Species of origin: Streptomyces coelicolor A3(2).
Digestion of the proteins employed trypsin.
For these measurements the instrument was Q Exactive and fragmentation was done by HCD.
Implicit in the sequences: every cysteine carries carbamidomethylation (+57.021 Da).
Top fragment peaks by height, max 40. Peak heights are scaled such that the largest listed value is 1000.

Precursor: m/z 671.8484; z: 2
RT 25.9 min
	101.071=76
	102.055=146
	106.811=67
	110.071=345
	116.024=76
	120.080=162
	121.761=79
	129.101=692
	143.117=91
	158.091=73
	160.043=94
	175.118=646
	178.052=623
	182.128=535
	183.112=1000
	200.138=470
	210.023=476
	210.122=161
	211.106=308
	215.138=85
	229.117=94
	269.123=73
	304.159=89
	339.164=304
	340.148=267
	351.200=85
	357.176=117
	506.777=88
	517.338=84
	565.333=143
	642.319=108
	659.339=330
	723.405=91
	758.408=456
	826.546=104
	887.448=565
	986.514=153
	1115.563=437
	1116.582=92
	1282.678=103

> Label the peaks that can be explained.
101.071 is a1, 102.055 is immonium E, 158.091 is y1-NH3, 175.118 is y1, 200.138 is a2, 210.122 is b2-H2O, 211.106 is b2-NH3, 229.117 is VE internal, 304.159 is y2, 339.164 is b3-H2O, 340.148 is b3-NH3, 357.176 is b3, 642.319 is y5-NH3, 659.339 is y5, 758.408 is y6, 887.448 is y7, 986.514 is y8, 1115.563 is y9

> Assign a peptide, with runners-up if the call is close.
#1 QVEVEVQQVER (prob. 0.99)

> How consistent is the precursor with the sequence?
Calculated m/z 671.8517 implies an error of -4.9 ppm.

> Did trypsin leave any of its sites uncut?
No, none.

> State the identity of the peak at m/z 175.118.
Assignment for m/z 175.118: y1, i.e. the last residue (R), charge 1+.

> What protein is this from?
Transmembrane protein (SCO6157, Q9ZBT1), residues 274 to 284.